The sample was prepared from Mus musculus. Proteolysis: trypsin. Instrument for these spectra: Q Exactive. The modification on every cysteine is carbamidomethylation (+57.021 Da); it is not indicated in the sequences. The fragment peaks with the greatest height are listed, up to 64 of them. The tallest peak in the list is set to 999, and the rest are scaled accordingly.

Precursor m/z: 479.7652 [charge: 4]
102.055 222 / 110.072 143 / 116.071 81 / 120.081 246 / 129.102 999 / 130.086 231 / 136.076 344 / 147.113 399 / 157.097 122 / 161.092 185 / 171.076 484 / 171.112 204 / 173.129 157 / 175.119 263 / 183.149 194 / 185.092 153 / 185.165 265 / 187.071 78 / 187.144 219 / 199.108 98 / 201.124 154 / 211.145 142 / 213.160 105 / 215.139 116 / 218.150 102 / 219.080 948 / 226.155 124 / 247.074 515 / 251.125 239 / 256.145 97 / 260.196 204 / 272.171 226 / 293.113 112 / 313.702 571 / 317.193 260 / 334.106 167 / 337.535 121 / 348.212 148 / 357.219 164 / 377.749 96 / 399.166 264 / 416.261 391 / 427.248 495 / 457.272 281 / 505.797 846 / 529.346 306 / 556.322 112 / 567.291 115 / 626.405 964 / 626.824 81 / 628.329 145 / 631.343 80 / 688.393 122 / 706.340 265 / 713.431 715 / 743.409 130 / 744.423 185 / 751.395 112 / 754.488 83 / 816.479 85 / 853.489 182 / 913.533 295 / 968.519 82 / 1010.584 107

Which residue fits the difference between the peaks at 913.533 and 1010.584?
A gap of 97.051 fits proline (P), residue mass 97.053.

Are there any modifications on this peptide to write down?
Modifications to report: none.

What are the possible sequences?
VKGEYEVTPPKLEGELK (near certain)

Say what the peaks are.
147.11 is y1+, 260.20 is y2+, 688.39 is y6+, 816.48 is y7+, 913.53 is y8+, 457.27 is y8++, 1010.58 is y9+, 505.80 is y9++, 337.54 is y9+++, 556.32 is y10++, 706.34 is b6+, 129.10 is y1-H2O+, 130.09 is y1-NH3+, 211.15 is b2-NH3+, 199.11 is b4-NH3++, 102.06 is Imm-E, 136.08 is Imm-Y

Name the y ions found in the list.
y1, y2, y6, y7, y8, y9 and y10.

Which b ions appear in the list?
b6.

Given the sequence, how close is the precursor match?
The m/z should be 479.7648 in theory, so the error is +0.8 ppm.